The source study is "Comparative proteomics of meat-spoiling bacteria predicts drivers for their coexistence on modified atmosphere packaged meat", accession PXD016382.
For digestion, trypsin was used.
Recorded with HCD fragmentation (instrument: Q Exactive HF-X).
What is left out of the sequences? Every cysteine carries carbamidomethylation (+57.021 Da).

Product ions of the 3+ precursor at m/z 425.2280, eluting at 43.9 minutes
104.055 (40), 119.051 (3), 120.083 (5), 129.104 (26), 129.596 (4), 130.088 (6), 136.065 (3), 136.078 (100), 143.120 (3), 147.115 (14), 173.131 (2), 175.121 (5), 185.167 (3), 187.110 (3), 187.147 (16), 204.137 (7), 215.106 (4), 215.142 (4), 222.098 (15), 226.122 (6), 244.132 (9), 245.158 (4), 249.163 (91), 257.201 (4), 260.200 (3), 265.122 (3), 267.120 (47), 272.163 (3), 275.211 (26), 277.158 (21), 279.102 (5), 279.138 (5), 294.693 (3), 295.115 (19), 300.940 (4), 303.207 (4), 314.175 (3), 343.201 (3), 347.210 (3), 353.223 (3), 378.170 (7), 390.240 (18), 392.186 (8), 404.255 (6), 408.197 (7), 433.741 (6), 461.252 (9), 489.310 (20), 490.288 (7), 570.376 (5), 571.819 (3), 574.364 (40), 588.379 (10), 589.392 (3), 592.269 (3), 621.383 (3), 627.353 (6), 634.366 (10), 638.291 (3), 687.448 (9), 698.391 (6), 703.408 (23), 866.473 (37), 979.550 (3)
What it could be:
- MYIYDVVDKK (99%)
Explained intensity: 74% | Species: Carnobacterium maltaromaticum | Order not fixed by the main ion series: none
Annotation: 136.078 is imm Y; 249.163 is internal YI-CO; 267.120 is a2; 104.055 is imm M; 866.473 is y7; 275.211 is y2; 129.104 is y1-H2O; 703.408 is y6; 277.158 is internal YI; 489.310 is y4; 295.115 is b2; 390.240 is y3; 147.115 is y1; 588.379 is y5; 244.132 is internal DK; 392.186 is internal IYD; 378.170 is internal YDV; 490.288 is y8++; 408.197 is b3; 433.741 is y7++; 130.088 is y1-NH3; 279.102 is internal YD; 129.596 is y2-NH3++; 245.158 is y4++; 215.106 is internal DV; 257.201 is y2-H2O; 187.110 is y3-NH3++; 294.693 is y5++; 314.175 is internal DVV; 571.819 is y9++; 343.201 is y6-H2O++; 979.550 is y8
Probably mixed in: LRIEDALNATR (3+), giving 175.121 is y1; 347.210 is y3; 461.252 is y4; 627.353 is b5; 698.391 is b6